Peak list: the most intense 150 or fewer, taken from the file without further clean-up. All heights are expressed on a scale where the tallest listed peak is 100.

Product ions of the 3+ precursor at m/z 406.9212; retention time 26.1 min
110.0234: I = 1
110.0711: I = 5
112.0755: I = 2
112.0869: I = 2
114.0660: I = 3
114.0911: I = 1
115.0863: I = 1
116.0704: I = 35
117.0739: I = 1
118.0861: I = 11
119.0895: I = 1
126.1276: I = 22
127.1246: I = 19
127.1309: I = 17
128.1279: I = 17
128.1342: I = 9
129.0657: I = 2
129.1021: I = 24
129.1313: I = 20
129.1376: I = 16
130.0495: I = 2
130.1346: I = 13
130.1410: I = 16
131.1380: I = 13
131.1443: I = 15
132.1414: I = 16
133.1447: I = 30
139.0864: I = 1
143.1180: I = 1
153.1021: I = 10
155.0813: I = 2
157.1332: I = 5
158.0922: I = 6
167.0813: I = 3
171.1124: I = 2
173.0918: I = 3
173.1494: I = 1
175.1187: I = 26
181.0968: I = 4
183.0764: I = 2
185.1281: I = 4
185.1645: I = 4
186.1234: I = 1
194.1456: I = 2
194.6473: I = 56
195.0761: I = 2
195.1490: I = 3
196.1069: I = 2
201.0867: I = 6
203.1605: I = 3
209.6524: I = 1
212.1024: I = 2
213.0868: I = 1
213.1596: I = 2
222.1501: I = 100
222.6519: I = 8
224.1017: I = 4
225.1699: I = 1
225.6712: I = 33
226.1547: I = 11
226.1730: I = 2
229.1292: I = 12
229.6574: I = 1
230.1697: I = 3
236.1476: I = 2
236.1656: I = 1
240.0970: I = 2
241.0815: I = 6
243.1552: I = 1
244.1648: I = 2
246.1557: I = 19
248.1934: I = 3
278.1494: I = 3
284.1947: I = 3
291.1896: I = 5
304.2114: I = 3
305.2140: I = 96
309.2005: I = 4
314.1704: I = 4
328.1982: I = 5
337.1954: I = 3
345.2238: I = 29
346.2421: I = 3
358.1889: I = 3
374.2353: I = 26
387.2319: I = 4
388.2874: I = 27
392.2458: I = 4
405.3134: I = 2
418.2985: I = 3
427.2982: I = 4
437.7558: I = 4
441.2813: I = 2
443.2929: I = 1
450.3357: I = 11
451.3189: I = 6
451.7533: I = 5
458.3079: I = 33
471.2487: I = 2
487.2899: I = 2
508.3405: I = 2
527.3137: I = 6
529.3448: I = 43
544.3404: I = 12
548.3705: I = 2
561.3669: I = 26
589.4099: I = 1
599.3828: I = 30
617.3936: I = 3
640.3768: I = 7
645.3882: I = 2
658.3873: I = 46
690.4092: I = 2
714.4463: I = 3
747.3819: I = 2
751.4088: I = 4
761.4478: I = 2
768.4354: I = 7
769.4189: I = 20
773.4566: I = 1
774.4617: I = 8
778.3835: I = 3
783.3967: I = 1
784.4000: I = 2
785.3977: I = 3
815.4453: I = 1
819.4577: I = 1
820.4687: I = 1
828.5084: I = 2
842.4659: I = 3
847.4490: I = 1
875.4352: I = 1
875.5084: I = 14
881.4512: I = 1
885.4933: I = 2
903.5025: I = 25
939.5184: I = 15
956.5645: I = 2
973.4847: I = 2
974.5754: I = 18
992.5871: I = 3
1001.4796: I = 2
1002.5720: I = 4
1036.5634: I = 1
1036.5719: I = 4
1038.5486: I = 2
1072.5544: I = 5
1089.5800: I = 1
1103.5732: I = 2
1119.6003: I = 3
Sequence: K(tmtpro)QEALVAR
Assignment confidence: fairly high, 90%
Also possible: (tmtpro)-KQEALVAR (very low, 5%)
PTMs: a TMTpro tag on K1; Calculated mass: 1217.7417 Da; Share of listed intensity explained: 47%; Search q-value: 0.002; Observed mass: 1217.742 Da
Peak identities for the leading candidate: 175.1187 y1 | 246.1557 y2 | 345.2238 y3 | 458.3079 y4 | 229.6574 y4(2+) | 529.3448 y5 | 658.3873 y6 | 561.3669 b2 | 690.4092 b3 | 761.4478 b4 | 158.0922 y1-NH3 | 229.1292 y2-NH3 | 328.1982 y3-NH3 | 441.2813 y4-NH3 | 640.3768 y6-H2O | 768.4354 y7-H2O | 769.4189 y7-NH3 | 544.3404 b2-NH3 | 337.1954 b3-NH3(2+) | 956.5645 b6-NH3 | 405.3134 a1 | 284.1947 int. ALV | 314.1704 int. EAL | 112.0869 immonium R-NH3 | 305.2140 cleaved tag | 126.1276 tag reporter | 127.1246 tag reporter | 127.1309 tag reporter | 128.1279 tag reporter | 128.1342 tag reporter | 129.1313 tag reporter | 129.1376 tag reporter | 130.1346 tag reporter | 130.1410 tag reporter | 131.1380 tag reporter | 131.1443 tag reporter | 132.1414 tag reporter | 133.1447 tag reporter

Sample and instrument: Material from Rattus norvegicus was analysed. Recorded for this sample: material: hippocampus; time: young adult (8 weeks old at start); extract: phosphopeptide enrichment; tmt mix: ethanol gavage and water gavage rats; fraction: 3. Proteolysis was carried out with trypsin. Data acquired on Q Exactive HF.